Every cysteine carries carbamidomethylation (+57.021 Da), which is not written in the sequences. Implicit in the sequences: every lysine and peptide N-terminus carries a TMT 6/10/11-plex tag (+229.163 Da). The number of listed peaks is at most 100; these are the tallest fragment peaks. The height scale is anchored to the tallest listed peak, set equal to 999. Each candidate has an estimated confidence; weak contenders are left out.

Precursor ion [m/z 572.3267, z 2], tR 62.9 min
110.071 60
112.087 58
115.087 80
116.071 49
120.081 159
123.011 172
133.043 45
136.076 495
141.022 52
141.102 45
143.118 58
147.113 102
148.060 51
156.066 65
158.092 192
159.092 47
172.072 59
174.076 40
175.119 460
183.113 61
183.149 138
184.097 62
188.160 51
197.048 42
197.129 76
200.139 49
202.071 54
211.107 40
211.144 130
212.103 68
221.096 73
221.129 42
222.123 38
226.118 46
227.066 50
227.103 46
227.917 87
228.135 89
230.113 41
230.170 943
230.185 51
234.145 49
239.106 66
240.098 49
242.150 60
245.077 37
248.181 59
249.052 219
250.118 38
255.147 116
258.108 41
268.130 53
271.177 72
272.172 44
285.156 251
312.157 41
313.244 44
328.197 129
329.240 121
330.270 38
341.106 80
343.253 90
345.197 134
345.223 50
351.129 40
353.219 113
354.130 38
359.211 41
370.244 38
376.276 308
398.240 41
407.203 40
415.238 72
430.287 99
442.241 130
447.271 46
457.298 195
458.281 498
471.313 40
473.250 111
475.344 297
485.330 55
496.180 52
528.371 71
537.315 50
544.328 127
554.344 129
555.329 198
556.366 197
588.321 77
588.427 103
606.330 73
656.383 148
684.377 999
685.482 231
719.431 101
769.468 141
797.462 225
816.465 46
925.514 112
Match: VEPEIQLS [0.90]
Modifications: only the fixed ones
Theoretical neutral mass: 1142.6386 Da
Precursor error: +0.2 ppm
Explained intensity: 30%
Bonds covered: 6 of 7
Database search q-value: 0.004
Order taken from the database: L7-S8
Annotated peaks: 230.170 [cleaved tag], 329.240 [b1], 430.287 [a2], 458.281 [b2], 537.315 [b3-H2O], 555.329 [b3], 656.383 [a4], 684.377 [b4], 769.468 [a5], 797.462 [b5], 925.514 [b6]

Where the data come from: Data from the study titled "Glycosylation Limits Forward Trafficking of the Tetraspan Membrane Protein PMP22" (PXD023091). The sample was prepared from Homo sapiens. Sample details: strain: HEK293; material: cell lysate; treatment: anti-myc co-immunoprecipitation (PMP22 bait); extract: anti-myc immunoprecipitate; method: TMT 6-plex, MudPIT LC-MS/MS. For digestion, trypsin was used. MS/MS fragmentation: HCD.